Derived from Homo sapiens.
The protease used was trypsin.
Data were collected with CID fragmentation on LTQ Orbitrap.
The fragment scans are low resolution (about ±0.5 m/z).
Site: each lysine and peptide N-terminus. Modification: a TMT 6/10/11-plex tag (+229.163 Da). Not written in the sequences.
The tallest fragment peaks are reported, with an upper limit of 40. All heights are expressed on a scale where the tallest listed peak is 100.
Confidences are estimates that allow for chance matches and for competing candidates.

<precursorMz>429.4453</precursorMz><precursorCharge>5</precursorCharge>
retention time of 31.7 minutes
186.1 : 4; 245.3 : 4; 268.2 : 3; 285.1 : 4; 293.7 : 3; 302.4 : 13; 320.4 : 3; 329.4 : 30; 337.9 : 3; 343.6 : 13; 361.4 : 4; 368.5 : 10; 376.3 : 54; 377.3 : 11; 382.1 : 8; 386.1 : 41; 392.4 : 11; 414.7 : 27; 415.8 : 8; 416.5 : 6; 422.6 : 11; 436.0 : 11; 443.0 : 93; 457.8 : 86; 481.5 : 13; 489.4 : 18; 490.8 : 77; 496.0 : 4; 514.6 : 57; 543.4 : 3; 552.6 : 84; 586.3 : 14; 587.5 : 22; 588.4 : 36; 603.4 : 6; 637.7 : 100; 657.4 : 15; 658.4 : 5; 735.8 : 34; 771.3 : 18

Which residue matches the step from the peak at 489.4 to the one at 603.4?
The observed gap, 114.0, agrees with the residue mass of asparagine (N), 114.0.

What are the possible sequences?
#1 NHDHQEIAVPVANLK (high)

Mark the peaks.
m/z 637.7: b9^2
m/z 457.8: b10^3
m/z 552.6: b7^2 or b13^3
m/z 490.8: b11^3
m/z 514.6: b12^3
m/z 376.3: y1
m/z 735.8: b11^2
m/z 771.3: b12^2
m/z 489.4: y2
m/z 657.4: y4-NH3
m/z 586.3: y3-NH3
m/z 302.4: y3^2
m/z 377.3: y1 M+1
m/z 436.0: y6^2
m/z 392.4: b8^3
m/z 368.5: b7^3
m/z 603.4: y3
m/z 658.4: y4-NH3 M+1
m/z 245.3: y2^2
m/z 496.0: b6^2
m/z 543.4: b7-H2O^2
m/z 337.9: y4^2

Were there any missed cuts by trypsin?
Zero.